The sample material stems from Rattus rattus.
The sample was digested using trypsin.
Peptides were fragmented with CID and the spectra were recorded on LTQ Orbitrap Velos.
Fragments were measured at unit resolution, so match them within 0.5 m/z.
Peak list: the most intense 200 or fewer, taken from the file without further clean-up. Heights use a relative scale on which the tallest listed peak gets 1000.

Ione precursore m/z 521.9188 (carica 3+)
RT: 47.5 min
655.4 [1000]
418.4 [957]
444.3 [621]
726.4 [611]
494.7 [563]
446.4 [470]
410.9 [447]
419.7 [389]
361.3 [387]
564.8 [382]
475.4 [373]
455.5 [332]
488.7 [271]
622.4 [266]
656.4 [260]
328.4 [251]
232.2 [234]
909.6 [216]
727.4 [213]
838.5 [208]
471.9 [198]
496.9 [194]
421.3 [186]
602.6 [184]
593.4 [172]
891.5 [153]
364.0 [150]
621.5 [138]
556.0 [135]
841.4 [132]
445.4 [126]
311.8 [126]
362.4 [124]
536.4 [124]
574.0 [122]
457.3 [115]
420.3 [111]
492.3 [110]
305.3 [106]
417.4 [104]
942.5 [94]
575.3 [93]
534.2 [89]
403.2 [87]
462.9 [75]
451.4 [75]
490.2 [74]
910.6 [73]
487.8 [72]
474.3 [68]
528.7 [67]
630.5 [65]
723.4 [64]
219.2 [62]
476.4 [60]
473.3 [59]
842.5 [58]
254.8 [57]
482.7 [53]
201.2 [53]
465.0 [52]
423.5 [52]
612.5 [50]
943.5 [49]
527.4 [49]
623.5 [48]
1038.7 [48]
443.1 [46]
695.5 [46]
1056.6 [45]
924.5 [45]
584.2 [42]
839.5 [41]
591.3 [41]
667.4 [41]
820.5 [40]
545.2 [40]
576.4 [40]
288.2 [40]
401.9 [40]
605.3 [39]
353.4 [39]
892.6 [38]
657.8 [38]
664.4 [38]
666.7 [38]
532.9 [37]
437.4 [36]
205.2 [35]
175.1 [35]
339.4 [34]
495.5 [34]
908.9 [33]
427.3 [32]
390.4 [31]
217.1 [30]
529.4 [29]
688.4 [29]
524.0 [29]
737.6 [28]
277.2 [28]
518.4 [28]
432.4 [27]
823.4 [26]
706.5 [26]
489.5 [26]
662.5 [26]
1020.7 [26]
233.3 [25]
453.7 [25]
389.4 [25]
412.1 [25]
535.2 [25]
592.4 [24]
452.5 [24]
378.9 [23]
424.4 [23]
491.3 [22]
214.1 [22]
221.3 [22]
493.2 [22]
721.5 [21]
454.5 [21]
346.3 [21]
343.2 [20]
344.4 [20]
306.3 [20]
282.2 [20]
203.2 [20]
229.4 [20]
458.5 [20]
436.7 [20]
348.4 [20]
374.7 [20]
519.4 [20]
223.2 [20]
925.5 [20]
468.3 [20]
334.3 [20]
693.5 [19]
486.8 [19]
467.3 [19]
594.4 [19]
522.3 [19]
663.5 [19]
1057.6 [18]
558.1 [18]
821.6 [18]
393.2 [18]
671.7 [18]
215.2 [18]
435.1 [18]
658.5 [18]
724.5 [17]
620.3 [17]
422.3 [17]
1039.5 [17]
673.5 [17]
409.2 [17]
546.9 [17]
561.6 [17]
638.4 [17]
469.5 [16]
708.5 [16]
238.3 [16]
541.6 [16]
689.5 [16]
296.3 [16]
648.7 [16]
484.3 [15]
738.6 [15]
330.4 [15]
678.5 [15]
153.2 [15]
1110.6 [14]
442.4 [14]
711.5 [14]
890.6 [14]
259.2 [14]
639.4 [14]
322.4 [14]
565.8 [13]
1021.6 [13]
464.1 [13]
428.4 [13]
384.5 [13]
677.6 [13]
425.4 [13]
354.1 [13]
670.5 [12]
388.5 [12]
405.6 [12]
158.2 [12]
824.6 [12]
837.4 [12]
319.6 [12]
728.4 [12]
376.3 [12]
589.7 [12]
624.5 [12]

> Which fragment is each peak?
y1+ +R 175.1
y2+ +G 232.2
y3+ +E 361.3
y5+ +FM[+15.9949] 655.4
y5++ 328.4
y6+ +A 726.4
y6++ 364.0
y7+ +D 841.4
y7++ 421.3
y8+ +T 942.5
y8++ 471.9
y10++ +GM[+15.9949] 574.0
b1+ +[+304.2054]-L 418.4
b2+ +G 475.4
b3+ +M[+15.9949] 622.4
b3++ 311.8
b4+ +T 723.4
b5+ +D 838.5
b5++ 419.7
b6+ +A 909.6
b6++ 455.5
b7+ +F 1056.6
b8++ +M[+15.9949] 602.6
y3-H2O+ 343.2
y4-H2O+ 490.2
y9-H2O++ 536.4
y10-H2O++ 564.8
b2-H2O+ 457.3
b5-H2O++ 410.9
b6-H2O+ 891.5
b6-H2O++ 446.4
b8-H2O++ 593.4
a1+ 390.4
y3+ 13C 362.4
b2+ 13C 476.4
b3+ 13C 623.5
y5+ 13C 656.4
b4+ 13C 724.5
y6+ 13C 727.4
b5+ 13C 839.5
y7+ 13C 842.5
b6-H2O+ 13C 892.6
b6+ 13C 910.6
y8+ 13C 943.5
b7+ 13C 1057.6

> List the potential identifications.
[+304.2054]-LGM[+15.9949]TDAFM[+15.9949]EGR
Confidence in the match: near certain

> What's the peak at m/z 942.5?
Assignment for m/z 942.5: y8+, i.e. the last 8 residues (TDAFMEGR), charge 1+.